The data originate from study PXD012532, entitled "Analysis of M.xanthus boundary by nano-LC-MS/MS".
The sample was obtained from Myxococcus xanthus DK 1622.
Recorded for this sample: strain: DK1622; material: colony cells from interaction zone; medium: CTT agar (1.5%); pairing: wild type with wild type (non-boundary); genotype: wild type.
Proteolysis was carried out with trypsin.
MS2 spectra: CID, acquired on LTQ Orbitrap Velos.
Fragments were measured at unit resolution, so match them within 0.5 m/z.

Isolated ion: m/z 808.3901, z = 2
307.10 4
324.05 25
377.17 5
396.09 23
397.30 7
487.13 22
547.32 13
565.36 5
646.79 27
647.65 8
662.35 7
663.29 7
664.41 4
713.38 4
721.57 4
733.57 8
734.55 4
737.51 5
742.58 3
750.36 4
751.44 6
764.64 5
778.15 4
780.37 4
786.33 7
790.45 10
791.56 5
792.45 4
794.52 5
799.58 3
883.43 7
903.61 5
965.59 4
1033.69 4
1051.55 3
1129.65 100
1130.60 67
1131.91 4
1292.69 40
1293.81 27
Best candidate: YC[+57.0215]YPEVASVGLTEK [99%]
Elemental formula: C72H110N16O24S | Calculated monoisotopic mass: 1614.7600 Da | Precursor error: +3.5 ppm | Source protein: Dihydrolipoyl dehydrogenase (lpdA, Q1D4M9) | Protein positions: 351-364 | Organism: Myxococcus xanthus | Precursor neutral mass: 1614.766 Da | Termini: one end was not made by the enzyme | Order not shown by the fragments: Y1-C2, P4-E5, V6-A7, S8-V9, G10-L11, T12-K14
Fragment matches: 377.17: y3+ | 547.32: y5+ | 733.57: y7+ | 903.61: y9+ | 1129.65: y11+ | 565.36: y11++ | 1292.69: y12+ | 646.79: y12++ | 324.05: b2+ | 487.13: b3+ | 713.38: b5+ | 883.43: b7+ | 786.33: y8-H2O+ | 794.52: b6-H2O+ | 1051.55: b9-H2O+ | 799.58: precursor-H2O++ | 734.55: y7+ isotope | 1130.60: y11+ isotope | 1293.81: y12+ isotope